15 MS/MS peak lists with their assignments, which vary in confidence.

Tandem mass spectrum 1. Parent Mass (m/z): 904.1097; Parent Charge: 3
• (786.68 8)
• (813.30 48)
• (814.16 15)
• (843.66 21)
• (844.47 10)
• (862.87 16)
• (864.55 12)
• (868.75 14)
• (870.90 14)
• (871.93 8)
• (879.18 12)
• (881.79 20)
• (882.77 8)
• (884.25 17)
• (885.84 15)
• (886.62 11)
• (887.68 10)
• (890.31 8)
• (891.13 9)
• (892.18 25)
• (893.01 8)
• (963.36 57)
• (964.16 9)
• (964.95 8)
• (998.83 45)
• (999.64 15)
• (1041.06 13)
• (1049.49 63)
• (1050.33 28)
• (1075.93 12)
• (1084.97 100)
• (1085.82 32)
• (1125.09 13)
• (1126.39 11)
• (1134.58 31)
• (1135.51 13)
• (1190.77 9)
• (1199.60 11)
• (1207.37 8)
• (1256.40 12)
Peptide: TPDEVATANSVPVN[+0.9840]SLRDPQQDAER
Posterior probability: 0.50
Next best: TPDEVATANSVPVNSLRDPQ[+0.9840]QDAER, probability 0.15; TPDEVATANSVPVNSLRDPQQ[+0.9840]DAER, probability 0.15
Peaks accounted for, taking the likeliest candidate: y14^2 (813.30), y15^2 (862.87), y17^2 (963.36), y18^2 (998.83), y19^2 (1049.49), y20^2 (1084.97), y21^2 (1134.58)

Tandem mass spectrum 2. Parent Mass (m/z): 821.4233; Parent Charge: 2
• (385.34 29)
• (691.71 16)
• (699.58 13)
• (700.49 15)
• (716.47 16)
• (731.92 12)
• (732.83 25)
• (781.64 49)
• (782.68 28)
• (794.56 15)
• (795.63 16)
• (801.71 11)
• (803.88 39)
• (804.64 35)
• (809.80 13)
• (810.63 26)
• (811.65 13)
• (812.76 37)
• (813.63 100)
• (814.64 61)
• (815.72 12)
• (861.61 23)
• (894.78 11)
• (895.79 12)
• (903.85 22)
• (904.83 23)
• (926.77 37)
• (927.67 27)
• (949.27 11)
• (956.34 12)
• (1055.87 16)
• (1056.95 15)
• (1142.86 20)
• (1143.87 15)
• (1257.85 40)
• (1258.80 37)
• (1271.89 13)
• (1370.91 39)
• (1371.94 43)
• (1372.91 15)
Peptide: GWQQSELPW[+31.9898]LLPR
Posterior probability: 0.85
Bonds covered: 6 of 12
Peaks accounted for: y3 (385.34), y6 (813.63), y7 (926.77), y8 (1055.87), y9 (1142.86), b6 (716.47), b10 (1257.85), b11 (1370.91), y6-H2O (795.63), y5-NH3 or b6-NH3 (699.58), p-H2O^2 (812.76), y6 isotope (814.64), y7 isotope (927.67), y9 isotope (1143.87), b10 isotope (1258.80)

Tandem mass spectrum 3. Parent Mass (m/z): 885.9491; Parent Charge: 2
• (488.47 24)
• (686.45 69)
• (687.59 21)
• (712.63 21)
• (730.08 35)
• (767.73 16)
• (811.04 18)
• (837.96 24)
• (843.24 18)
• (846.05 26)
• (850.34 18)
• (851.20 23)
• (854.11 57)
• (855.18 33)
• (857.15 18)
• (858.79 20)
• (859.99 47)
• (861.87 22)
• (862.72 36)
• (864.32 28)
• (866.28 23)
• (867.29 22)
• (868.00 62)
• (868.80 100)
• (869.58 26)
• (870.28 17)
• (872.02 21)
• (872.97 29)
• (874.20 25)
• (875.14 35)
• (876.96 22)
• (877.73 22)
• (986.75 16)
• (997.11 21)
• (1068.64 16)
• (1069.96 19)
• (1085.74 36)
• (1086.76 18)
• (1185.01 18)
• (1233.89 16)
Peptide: no reliable match

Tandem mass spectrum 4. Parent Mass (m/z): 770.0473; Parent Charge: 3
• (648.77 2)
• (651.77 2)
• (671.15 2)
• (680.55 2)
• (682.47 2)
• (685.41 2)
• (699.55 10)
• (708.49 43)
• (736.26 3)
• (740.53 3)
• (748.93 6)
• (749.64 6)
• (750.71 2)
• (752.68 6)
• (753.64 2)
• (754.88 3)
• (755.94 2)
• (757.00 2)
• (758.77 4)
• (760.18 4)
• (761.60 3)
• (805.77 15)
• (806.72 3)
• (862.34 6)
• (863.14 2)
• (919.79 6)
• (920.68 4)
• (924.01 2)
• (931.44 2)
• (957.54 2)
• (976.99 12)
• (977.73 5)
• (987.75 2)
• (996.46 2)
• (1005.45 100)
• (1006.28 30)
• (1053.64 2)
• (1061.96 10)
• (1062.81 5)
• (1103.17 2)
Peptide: DAIGNDILVTEW[+31.9898]LASHPPGDR
Posterior probability: 0.35
Peaks accounted for: y12^2 (699.55), y13^2 (748.93), y14^2 (805.77), y18^2 (1005.45), y19^2 (1061.96), y19^3 (708.49), y9-H2O (931.44)

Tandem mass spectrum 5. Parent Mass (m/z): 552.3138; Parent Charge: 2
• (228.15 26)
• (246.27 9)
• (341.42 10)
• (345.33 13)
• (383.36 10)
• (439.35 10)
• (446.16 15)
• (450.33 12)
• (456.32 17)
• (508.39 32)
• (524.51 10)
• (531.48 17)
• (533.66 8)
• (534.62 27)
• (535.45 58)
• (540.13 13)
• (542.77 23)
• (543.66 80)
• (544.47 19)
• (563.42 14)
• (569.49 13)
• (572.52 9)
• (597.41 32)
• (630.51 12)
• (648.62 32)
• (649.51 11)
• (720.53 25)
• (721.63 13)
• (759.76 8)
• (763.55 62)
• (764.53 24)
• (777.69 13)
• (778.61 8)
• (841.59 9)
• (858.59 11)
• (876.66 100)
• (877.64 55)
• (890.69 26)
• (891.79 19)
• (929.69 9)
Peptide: LNLDLW[+3.9949]VAR
Posterior probability: 0.90
Bonds covered: 7 of 8
Peaks accounted for: y2 (246.27), y3 (345.33), y4 (535.45), y5 (648.62), y6 (763.55), y7 (876.66), b3 (341.42), b4 (456.32), b5 (569.49), b7 (858.59), b8 (929.69), y5-H2O (630.51), b4-NH3 (439.35), b7-NH3 (841.59), p-H2O^2 (543.66), y5 isotope (649.51), y6 isotope (764.53), y7 isotope (877.64)

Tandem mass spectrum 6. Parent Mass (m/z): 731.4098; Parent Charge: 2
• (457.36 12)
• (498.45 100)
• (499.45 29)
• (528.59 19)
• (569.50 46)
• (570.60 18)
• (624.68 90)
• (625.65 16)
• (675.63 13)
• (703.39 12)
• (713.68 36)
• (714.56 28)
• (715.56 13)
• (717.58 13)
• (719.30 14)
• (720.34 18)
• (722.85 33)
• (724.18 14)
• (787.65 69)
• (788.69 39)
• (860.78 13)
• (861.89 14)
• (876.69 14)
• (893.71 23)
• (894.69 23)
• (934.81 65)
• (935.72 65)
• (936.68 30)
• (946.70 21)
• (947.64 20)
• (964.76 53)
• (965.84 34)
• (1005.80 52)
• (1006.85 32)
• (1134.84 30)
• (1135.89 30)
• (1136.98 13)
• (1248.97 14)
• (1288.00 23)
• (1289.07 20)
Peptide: TLLEAFW[+31.9898]APIIR
Posterior probability: 0.90
Bonds covered: 8 of 11
Peaks accounted for: y4 (498.45), y5 (569.50), y6 (787.65), y7 (934.81), y8 (1005.80), y9 (1134.84), y10^2 (624.68), b4 (457.36), b5 (528.59), b6 (675.63), b7 (893.71), b8 (964.76), b11 (1288.00), b8-H2O (946.70), p-H2O^2 (722.85), y4 isotope (499.45), y5 isotope (570.60), y6 isotope (788.69), b8 isotope (965.84), y8 isotope (1006.85), b11 isotope (1289.07)

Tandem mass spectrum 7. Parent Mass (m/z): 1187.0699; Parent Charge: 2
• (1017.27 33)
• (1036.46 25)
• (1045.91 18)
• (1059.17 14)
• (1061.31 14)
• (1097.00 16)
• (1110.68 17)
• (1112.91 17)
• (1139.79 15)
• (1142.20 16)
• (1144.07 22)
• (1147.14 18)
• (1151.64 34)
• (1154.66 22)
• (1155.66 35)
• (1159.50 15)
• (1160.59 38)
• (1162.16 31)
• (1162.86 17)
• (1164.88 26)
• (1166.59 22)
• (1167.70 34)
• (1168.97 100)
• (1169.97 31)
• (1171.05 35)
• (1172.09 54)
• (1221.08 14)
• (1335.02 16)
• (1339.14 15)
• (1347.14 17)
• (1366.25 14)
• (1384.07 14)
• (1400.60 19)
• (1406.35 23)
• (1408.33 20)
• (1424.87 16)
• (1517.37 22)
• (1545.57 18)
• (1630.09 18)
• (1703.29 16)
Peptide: EFGSVFM[+15.9949]DDANVALAVASAGWAK selected as M+1
Posterior probability: 0.30
Peaks accounted for: none made

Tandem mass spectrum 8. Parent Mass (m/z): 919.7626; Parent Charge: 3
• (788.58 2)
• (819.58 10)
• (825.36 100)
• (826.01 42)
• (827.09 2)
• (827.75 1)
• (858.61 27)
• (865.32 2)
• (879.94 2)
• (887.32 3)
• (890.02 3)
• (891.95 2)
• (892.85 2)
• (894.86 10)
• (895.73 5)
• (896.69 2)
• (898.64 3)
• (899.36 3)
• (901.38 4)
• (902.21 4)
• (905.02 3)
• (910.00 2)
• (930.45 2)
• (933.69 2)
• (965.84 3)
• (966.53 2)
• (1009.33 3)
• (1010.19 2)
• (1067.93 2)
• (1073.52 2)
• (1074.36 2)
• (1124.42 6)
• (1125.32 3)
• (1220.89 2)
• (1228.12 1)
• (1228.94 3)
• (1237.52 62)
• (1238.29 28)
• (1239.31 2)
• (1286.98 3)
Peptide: LAVPETESAAPDSMHATDATLEDTQR selected as M+1
Posterior probability: 0.65
Next best: LAVPETESAAPDSMHATDATLEDTQ[+0.9840]R, probability 0.15; LAVPEIDSAAPDSM[+15.9949]HATDATVEDTQR selected as M+1, probability 0.05
Peaks accounted for, taking the likeliest candidate: y16^2 (894.86), y20^2 (1073.52), y23^2 (1237.52), y23^3 (825.36), b9 (898.64)

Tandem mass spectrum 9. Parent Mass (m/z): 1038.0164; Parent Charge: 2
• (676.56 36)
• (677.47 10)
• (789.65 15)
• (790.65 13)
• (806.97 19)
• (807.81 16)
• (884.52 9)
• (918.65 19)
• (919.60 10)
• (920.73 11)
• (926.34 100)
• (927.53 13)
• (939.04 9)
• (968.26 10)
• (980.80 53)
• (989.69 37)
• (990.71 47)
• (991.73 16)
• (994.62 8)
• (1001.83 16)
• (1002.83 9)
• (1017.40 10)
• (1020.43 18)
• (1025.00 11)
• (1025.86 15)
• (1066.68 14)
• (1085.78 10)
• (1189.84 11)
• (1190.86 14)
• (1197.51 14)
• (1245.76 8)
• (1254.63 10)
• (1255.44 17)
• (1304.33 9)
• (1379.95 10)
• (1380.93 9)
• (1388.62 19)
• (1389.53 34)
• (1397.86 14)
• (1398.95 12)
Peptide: EELYSYVTVAELPAEGFR selected as M+2
Posterior probability: 0.90
Bonds covered: 5 of 17 | Protein match: 60S ribosomal protein L31 (SELMODRAFT_138327, D8SF05)
Peaks accounted for: y6 (676.56), y7 (789.65), y8 (918.65), y9 (989.69), y11 (1189.84), b7 (884.52), b12 (1397.86), b9-H2O (1066.68), y6 isotope (677.47), y8 isotope (919.60), b12 isotope (1398.95)

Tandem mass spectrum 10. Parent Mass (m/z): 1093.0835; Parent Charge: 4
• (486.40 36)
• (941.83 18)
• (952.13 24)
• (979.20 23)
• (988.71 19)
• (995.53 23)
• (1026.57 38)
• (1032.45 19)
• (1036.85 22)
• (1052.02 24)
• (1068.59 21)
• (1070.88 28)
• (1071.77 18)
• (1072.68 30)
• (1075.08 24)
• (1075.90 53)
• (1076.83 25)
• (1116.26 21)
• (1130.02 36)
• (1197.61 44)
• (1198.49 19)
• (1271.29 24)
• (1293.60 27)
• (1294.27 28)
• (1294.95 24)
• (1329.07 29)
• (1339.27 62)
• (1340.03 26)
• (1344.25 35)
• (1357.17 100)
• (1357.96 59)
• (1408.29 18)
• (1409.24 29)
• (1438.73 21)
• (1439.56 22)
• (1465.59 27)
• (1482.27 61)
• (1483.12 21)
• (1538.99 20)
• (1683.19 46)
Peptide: LLQPIKDQFPILSYGDFYQ[+0.9840]LAGVVAVEVTGGPEIPFHPGR
Posterior probability: 0.15
Next best: LLQPIKDQFPILSYGDFYQLAGVVAVEVTGGPEIPFHPGR selected as M+1, probability 0.15
Either deamidation, or the instrument picked a heavier isotope.
Peaks accounted for, taking the likeliest candidate: y20^2 (995.53), y21^2 (1052.02), y22^2 (1116.26), y23^2 (1197.61), y24^2 (1271.29), y25^2 (1329.07), y26^2 (1357.17), y27^2 (1438.73), y28^2 (1482.27), y29^2 (1538.99), y29^3 (1026.57), y37^3 (1339.27), b11 (1293.60), b26^2 (1439.56), y9-NH3 (1032.45), b17^2 or y28^3 (988.71)

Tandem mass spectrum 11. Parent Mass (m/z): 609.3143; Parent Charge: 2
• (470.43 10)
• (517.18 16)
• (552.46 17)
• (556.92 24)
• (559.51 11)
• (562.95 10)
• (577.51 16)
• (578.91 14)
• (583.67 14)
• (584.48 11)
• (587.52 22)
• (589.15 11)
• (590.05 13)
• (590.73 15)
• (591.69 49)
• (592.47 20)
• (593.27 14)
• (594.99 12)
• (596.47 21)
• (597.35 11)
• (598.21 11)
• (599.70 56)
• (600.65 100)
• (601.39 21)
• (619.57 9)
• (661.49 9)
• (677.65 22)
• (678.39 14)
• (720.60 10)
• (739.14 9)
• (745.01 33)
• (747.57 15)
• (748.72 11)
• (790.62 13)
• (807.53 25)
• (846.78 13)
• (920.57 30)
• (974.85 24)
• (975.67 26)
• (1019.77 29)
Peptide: NQQVQLETEK selected as M+1
Posterior probability: 0.45
Peaks accounted for: y6 (747.57), b4 (470.43), b5 (598.21), p-H2O^2 (599.70), p-NH3^2 (600.65)

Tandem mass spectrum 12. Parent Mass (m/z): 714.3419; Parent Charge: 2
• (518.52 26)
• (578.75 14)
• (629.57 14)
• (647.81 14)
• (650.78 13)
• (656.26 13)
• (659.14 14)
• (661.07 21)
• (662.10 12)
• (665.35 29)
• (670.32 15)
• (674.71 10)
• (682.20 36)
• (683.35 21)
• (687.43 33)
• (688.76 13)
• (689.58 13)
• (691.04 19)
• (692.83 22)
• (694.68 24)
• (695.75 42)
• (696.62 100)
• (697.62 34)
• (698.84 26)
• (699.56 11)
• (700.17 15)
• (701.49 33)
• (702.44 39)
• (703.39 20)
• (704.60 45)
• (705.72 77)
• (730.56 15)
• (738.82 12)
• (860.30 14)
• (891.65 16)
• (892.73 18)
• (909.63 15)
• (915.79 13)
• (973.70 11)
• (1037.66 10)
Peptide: unassigned

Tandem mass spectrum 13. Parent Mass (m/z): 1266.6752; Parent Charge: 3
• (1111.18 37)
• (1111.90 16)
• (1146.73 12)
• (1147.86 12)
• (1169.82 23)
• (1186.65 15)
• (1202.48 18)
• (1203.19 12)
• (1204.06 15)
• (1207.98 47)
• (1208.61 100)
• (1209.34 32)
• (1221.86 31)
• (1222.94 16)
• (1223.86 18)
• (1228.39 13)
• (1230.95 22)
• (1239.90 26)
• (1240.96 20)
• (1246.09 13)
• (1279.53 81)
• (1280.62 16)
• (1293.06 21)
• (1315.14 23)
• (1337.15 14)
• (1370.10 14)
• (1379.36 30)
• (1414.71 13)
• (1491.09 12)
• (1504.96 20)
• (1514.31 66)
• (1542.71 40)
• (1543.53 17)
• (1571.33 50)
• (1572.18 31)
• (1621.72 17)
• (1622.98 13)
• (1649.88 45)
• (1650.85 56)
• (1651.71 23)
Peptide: no reliable match

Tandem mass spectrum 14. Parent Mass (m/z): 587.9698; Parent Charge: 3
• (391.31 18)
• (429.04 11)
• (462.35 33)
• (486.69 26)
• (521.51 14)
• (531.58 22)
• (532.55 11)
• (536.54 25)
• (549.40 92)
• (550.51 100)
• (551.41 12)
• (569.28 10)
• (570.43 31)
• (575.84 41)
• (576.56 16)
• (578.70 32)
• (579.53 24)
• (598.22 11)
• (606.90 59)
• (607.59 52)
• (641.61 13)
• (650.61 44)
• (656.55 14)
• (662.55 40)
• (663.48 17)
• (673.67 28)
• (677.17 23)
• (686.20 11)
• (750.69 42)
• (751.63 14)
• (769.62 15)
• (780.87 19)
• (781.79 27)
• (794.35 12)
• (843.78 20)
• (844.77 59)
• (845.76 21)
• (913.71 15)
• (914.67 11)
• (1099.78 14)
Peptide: RIEQEISGWLSAESR selected as M+1
Posterior probability: 0.99
Bonds covered: 9 of 14
Peaks accounted for: y3 (391.31), y4 (462.35), y5 (549.40), y6 (662.55), b5 (656.55), b6 (769.62), b7^2 (429.04), b8 (913.71), b9 (1099.78), b9^2 (550.51), b10^2 (606.90), b11^2 (650.61), b12^2 (686.20), b13^2 (750.69), b11-H2O^2 (641.61), b12-H2O^2 (677.17), y6 isotope (663.48), b8 isotope (914.67)

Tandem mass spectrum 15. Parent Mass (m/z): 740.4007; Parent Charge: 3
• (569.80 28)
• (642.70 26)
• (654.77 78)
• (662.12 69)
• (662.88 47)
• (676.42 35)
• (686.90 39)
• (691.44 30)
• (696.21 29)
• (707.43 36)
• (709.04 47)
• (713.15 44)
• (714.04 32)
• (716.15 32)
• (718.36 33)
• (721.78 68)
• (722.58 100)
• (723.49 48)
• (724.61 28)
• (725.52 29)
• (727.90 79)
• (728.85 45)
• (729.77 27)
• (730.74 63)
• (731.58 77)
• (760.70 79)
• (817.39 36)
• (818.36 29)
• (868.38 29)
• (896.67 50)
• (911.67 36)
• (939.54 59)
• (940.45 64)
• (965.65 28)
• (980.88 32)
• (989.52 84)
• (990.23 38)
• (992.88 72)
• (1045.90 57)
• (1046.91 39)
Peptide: KLVSGTIPDAGTIHAHGSETVK selected as M+1
Posterior probability: 0.50
Peaks accounted for: y13^2 (654.77), y15^2 (760.70), y16^2 (817.39), y19^2 (939.54), y21^2 (1045.90), b14^2 (696.21), b15^2 (731.58), y9 or b10-NH3 (965.65)

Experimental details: The sample under study is from Selaginella moellendorffii. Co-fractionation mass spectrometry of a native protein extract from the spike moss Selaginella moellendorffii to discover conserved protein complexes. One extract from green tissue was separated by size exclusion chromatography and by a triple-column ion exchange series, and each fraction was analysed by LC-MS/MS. The digestion used trypsin. The mass spectrometer was Orbitrap Fusion Lumos. The fragment scans are low resolution (about ±0.5 m/z).